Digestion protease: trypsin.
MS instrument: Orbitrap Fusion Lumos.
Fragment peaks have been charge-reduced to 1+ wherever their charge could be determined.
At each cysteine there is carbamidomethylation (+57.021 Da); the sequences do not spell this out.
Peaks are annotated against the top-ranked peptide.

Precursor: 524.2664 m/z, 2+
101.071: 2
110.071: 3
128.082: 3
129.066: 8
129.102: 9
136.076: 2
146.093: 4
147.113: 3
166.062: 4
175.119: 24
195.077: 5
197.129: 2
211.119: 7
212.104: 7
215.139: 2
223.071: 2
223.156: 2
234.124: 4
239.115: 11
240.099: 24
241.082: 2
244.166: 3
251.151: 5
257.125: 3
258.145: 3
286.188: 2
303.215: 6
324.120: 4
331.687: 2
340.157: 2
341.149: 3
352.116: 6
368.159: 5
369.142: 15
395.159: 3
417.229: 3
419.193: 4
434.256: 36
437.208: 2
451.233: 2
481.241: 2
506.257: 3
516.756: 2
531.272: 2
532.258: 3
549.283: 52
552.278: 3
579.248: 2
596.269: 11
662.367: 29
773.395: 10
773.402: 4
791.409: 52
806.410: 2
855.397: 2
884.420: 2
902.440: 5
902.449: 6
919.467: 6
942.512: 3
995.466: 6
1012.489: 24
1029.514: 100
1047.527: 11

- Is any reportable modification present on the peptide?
  No, there is none to report.

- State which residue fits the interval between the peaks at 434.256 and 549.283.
  They sit 115.027 apart, and that matches aspartate (D) (residue mass 115.027).

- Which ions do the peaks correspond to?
  175.119 is y1 | 303.215 is y2 | 434.256 is y3 | 549.283 is y4 | 662.367 is y5 | 331.687 is y5²⁺ | 791.409 is y6 | 919.467 is y7 | 257.125 is b2 | 437.208 is b7²⁺ | 286.188 is y2-NH3 | 417.229 is y3-NH3 | 531.272 is y4-H2O | 532.258 is y4-NH3 | 773.395 is y6-H2O | 902.440 is y7-NH3 | 451.233 is y7-H2O²⁺ | 239.115 is b2-H2O | 240.099 is b2-NH3 | 368.159 is b3-H2O | 369.142 is b3-NH3 | 481.241 is b4-H2O | 596.269 is b5-H2O | 855.397 is b7-H2O | 101.071 is a1 | 1047.527 is precursor

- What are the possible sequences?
  QQEIDMKR (99%)

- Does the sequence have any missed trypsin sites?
  The number of missed sites is 1: after K7.

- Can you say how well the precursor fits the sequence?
  Referenced to the computed m/z of 524.2662, the error is +0.4 ppm.

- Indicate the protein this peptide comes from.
  Unconventional myosin-VI (Myo6, Q64331, Mus musculus), residues 1136 to 1143.